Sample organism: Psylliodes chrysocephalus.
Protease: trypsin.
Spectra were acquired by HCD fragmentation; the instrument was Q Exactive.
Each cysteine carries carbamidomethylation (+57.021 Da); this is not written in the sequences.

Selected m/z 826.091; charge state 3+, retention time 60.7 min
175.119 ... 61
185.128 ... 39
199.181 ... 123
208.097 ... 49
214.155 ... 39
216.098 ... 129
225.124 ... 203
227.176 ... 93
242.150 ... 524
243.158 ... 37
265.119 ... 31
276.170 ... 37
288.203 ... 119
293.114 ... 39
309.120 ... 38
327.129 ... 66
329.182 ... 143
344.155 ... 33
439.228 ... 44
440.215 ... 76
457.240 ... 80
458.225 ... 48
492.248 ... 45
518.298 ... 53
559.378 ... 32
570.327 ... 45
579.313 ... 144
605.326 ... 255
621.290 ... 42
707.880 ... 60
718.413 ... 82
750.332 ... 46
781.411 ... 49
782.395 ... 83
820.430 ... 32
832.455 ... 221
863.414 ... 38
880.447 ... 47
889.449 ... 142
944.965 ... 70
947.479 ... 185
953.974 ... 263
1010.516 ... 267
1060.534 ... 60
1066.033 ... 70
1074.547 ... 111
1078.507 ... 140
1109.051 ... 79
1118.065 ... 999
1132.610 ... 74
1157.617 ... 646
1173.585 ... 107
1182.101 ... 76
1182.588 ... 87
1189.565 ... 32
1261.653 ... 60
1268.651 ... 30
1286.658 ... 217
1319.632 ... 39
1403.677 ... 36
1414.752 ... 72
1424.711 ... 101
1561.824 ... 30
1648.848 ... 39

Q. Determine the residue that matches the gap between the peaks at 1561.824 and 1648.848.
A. Gap of 87.024 observed, consistent with residue mass 87.032 for serine (S).

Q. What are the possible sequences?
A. IQSQLEESFKEPLDNLSTELR
Conf.: 0.99

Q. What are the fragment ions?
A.
1118.065,y19^2
1157.617,y10
242.150,b2
1010.516,y17^2
953.974,y16^2
605.326,y5
832.455,y7
1286.658,y11
225.124,b2-NH3
947.479,y8
579.313,y10^2
329.182,b3
889.449,y15^2
216.098,internal-QS
288.203,y2
1074.547,y18^2
1173.585,b10-NH3
718.413,y6
457.240,b4
1109.051,y19-H2O^2
1182.101,y20^2
440.215,b4-NH3
1414.752,y12
1066.033,y18-NH3^2
944.965,y16-H2O^2
175.119,y1
707.880,y12^2
518.298,y4
781.411,y13^2
458.225,internal-SQLE
880.447,y15-H2O^2
492.248,internal-ESFK
570.327,b5
439.228,b4-H2O
214.155,a2
1648.848,y14
276.170,internal-FK
344.155,internal-QSQ
1268.651,y11-H2O
1561.824,y13

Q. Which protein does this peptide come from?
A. Paramyosin (PSYICH_LOCUS13448, A0A9P0GJG3), residues 225 to 245.